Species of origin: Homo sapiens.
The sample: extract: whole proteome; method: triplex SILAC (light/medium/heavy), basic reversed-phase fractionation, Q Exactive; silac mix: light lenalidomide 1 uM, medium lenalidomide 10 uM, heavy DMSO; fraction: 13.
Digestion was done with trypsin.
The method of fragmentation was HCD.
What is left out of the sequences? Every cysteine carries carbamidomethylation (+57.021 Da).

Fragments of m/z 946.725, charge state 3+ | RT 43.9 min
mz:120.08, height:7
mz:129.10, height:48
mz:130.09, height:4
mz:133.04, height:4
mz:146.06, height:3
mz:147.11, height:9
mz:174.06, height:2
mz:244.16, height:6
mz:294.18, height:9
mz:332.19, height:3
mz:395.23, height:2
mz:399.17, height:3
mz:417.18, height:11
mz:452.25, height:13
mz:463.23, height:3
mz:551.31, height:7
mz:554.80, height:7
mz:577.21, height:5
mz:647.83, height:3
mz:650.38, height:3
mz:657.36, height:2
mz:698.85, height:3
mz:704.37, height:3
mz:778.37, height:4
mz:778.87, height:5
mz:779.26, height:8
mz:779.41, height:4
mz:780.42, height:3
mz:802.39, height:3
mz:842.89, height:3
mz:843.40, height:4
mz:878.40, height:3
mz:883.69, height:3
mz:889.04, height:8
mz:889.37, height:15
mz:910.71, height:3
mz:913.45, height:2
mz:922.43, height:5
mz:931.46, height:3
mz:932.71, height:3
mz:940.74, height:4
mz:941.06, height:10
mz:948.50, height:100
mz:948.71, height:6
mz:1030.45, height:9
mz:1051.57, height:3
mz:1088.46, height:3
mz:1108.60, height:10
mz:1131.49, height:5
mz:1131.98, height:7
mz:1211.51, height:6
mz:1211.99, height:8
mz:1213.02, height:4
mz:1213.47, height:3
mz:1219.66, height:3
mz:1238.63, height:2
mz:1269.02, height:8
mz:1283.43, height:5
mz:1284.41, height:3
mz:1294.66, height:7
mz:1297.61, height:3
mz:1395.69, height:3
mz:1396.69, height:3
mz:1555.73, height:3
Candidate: [Carbamyl]-MKDCSNGCSAECTGEGGSKEVVGTFK
Certainty: 90%
Calculated monoisotopic mass: 2837.1725 Da
Cleavages seen: 14 of 25
Protein's organism: Homo sapiens
Order not fixed by the main ion series: M1-N6, G7-S9, G14-E15, G17-E20
Fragment assignments: y1-18 129.10, y4 452.25, parent-17^3 941.06, y11 1108.60, y1 147.11, y20^2 1030.45, y2 294.18, y13 1294.66, y5 551.31, y11^2 554.80, imm. F 120.08, y15^2 isotope 778.87, b11 1283.43, y15^2 778.37, imm. C(cam) 133.04, y1-17 130.09, y17^2 878.40, y6 650.38, y14 isotope 1396.69, y16^2 842.89, y10 1051.57, y13^2 647.83, y14 1395.69, y15 1555.73, b23-18^2 1213.47, y3 395.23